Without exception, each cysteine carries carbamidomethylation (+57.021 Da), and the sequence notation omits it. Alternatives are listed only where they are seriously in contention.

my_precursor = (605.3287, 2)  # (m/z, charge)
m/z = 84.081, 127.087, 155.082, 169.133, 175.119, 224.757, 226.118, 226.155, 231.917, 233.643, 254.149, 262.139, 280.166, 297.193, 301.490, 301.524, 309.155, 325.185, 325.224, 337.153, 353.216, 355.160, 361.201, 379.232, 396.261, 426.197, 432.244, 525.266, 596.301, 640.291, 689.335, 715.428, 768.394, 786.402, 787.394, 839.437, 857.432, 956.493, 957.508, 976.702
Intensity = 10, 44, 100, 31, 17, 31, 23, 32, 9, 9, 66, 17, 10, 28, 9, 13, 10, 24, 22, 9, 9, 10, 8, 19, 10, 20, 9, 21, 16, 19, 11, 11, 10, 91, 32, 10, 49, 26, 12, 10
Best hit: GPVVAPGAEAVDK
Conf.: 0.99
Modified residues: none
Formula: C53H88N14O18
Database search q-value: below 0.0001
Precursor neutral mass: 1208.643 Da
Peak identities: 84.081 [Imm-K-NH3], 127.087 [a2+], 155.082 [b2+], 226.118 [int. APG], 226.155 [a3+], 254.149 [b3+], 262.139 [y2+], 325.185 [int. VAPG], 325.224 [a4+], 353.216 [b4+], 355.160 [int. PGAE], 361.201 [y3+], 426.197 [int. PGAEA], 432.244 [y4+], 525.266 [int. PGAEAV], 689.335 [y7+], 768.394 [y8-H2O+], 786.402 [y8+], 839.437 [y9-H2O+], 857.432 [y9+], 956.493 [y10+]

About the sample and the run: Sample species: Streptomyces peucetius subsp. caesius. Protease: trypsin. The fragmentation method was HCD, and the measurements were made on Q Exactive HF.